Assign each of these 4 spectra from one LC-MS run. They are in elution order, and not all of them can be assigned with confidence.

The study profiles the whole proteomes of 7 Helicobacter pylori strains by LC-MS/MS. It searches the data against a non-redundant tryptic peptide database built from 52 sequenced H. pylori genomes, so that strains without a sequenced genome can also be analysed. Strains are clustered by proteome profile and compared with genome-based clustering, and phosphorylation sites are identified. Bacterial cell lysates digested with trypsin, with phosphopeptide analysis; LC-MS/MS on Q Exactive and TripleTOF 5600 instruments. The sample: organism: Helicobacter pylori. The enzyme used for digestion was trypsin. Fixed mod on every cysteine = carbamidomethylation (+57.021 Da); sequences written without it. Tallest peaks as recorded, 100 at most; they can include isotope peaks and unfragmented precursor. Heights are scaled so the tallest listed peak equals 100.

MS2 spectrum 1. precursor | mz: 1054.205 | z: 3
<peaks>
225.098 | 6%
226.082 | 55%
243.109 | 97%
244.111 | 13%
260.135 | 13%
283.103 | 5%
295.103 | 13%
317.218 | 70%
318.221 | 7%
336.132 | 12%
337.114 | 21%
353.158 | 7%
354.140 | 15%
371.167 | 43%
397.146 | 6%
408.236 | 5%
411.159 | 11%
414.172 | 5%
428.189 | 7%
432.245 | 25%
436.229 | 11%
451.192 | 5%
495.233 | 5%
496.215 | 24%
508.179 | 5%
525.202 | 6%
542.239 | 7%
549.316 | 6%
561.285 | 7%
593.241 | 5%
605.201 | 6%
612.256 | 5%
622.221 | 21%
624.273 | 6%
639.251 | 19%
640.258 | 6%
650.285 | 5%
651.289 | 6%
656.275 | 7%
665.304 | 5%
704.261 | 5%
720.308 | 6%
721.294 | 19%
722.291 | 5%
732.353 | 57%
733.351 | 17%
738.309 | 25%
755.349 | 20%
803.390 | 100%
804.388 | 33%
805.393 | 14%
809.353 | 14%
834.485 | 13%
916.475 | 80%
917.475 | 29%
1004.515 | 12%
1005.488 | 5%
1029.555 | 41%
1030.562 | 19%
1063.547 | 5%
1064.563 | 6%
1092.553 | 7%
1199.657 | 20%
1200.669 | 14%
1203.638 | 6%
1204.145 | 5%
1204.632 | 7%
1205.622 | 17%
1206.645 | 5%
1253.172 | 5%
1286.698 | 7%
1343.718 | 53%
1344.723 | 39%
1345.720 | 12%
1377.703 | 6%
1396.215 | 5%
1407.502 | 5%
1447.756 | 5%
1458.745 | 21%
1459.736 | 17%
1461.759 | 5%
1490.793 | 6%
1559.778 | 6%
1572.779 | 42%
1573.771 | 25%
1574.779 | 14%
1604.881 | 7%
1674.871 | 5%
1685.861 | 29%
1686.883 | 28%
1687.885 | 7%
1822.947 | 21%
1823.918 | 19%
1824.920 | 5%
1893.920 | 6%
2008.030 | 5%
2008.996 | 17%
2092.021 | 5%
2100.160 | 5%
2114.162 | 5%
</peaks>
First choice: NQQGNNVATLINAHLNNGSGLIIAGNEDGIK isolated at M+1, 90%
Elemental formula: C132H219N43O47 | Calculated mass: 3158.6069 Da | Stretches of unproven order: N1-Q2, A8-N17, G20-L21, G25-N26, G29-K31
Peak identities: 803.390 (y8), 243.109 (b2), 916.475 (y9), 317.218 (y3), 732.353 (y7), 226.082 (b2-NH3), 1343.718 (y14), 371.167 (b3), 1029.555 (y10), 1344.723 (y14 M+1), 804.388 (y8 M+1), 917.475 (y9 M+1), 432.245 (y4), 755.349 (b7), 1199.657 (y12), 1030.562 (y10 M+1), 639.251 (b6-NH3), 733.351 (y7 M+1), 354.140 (b3-NH3), 805.393 (y8 M+2), 809.353 (b8-NH3), 1200.669 (y12 M+1), 244.111 (b2 M+1), 1345.720 (y14 M+2), 411.159 (b4-NH3), 436.229 (int. INAH), 656.275 (b6), 561.285 (y5), 428.189 (b4), 318.221 (y3 M+1), 353.158 (b3-H2O), 1286.698 (y13), 640.258 (b6-NH3 M+1), 225.098 (b2-H2O), 525.202 (b5-NH3), 414.172 (int. QGNN)

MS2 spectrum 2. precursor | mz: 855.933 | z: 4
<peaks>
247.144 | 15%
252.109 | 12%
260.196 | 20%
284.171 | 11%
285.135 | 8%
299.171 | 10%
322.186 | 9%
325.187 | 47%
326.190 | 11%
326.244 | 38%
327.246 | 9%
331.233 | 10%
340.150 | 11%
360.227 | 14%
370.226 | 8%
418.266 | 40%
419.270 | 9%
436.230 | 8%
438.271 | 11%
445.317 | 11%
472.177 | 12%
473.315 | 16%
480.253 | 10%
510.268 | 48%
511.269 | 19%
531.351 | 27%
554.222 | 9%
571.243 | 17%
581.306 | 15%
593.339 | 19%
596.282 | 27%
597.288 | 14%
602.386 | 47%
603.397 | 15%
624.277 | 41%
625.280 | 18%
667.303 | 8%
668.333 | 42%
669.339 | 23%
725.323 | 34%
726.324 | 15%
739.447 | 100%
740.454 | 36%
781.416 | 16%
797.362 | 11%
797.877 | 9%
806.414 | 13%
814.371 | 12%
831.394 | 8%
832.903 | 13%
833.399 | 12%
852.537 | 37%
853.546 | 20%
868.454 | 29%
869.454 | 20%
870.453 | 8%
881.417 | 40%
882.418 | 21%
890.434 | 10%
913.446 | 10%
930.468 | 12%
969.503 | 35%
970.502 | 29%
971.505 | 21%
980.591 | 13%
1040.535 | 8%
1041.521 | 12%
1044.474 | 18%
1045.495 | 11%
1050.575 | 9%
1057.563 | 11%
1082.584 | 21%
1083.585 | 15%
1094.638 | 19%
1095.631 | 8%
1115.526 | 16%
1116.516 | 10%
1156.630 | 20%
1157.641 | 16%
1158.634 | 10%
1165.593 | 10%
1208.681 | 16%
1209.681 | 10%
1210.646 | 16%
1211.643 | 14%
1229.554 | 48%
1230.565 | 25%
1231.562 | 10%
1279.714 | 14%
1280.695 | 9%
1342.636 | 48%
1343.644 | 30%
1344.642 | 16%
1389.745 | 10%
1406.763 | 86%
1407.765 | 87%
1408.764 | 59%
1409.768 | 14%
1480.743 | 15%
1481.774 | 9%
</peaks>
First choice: [Gln->pyro-Glu]-QVEFHTGVYANLHNALYSNANNQIHAISALK, 99%
Elemental formula: C153H230N44O46 | Calculated mass: 3419.7011 Da | Species: Helicobacter pylori | Stretches of unproven order: Q1-E3, F4-H5, G7-V8, H13-N14, L16-N19, L30-K31
Peak identities: 739.447 (y7), 1229.554 (b11), 1342.636 (b12), 602.386 (y6), 624.277 (b5), 418.266 (y4), 881.417 (b8), 852.537 (y8), 740.454 (y7 M+1), 725.323 (b6), 1343.644 (b12 M+1), 596.282 (a5), 531.351 (y5), 1230.565 (b11 M+1), 882.418 (b8 M+1), 260.196 (y2), 853.546 (y8 M+1), 1094.638 (y10), 625.280 (b5 M+1), 1044.474 (b9), 1208.681 (y11), 1115.526 (b10), 1344.642 (b12 M+2), 726.324 (b6 M+1), 597.288 (a5 M+1), 1279.714 (y12), 832.903 (b15^2), 980.591 (y9), 814.371 (b22^3), 833.399 (b15^2 M+1), 797.362 (b14^2), 340.150 (b3), 1231.562 (b11 M+2), 299.171 (int. ANL), 331.233 (y3), 1209.681 (y11 M+1), 419.270 (y4 M+1), 322.186 (int. IHA), 436.230 (int. ANLH), 370.226 (y7^2)
Likely interfering peptide: LIVFLNENNVPVQLTSISAPEHK, 3+, precursor 854.80. Ions: 284.171 (y2), 326.244 (b3), 473.315 (b4), 510.268 (y4), 581.306 (y5), 668.333 (y6), 781.416 (y7), 868.454 (y8), 969.503 (y9), 1057.563 (b9), 1082.584 (y10), 1156.630 (b10), 1210.646 (y11), 1406.763 (y13)

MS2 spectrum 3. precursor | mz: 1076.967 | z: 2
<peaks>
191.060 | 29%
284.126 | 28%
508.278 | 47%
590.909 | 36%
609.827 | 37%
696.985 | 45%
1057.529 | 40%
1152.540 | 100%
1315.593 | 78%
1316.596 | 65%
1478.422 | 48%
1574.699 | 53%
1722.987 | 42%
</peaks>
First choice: EATGYGCVYFAEEMLQER, 60%
Peak identities: 1152.540 (y9), 1315.593 (y10), 1316.596 (y10 M+1), 1574.699 (y12), 284.126 (b3-H2O)

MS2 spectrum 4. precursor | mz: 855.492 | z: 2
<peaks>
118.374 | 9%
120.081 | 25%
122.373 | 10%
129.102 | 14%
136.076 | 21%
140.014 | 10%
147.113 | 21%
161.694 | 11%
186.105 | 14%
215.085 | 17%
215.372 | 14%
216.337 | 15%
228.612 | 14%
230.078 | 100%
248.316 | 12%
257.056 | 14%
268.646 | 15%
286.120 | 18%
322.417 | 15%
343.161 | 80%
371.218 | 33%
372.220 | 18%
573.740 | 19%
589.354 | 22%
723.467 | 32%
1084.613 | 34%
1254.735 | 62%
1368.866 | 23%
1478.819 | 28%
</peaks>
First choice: DNLIAVFVDHGLLRK, 90%
Elemental formula: C78H128N22O21 | Calculated mass: 1708.9624 Da | Species: Helicobacter pylori | Stretches of unproven order: D1-N2, A5-D9, H10-R14
Peak identities: 230.078 (b2), 343.161 (b3), 1254.735 (y11), 723.467 (y6), 120.081 (imm. F), 147.113 (y1), 129.102 (y1-H2O)